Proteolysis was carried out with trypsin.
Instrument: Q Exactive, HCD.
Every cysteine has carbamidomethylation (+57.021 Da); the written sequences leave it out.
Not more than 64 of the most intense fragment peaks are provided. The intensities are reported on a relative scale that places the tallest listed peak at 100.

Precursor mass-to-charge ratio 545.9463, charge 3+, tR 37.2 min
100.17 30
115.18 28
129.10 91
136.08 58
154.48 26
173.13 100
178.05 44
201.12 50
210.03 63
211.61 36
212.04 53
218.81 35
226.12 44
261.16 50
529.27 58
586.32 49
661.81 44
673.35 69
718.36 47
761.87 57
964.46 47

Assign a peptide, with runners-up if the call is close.
LSLDDKYQSPVENK
Confidence: near certain, 99%
Next best: none found

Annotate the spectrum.
y2 261.16
y5 586.32
y6 673.35
y8 964.46
y11^2+ 661.81
y12^2+ 718.36
y13^2+ 761.87
b2 201.12
y1-H2O 129.10
a2 173.13
imm(Y) 136.08

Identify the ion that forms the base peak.
It is a2 at m/z 173.13: the first 2 residues (LS), charge 1+, minus CO.

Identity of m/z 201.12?
That's b2 at m/z 201.12, in other words the first 2 residues (LS), charge 1+.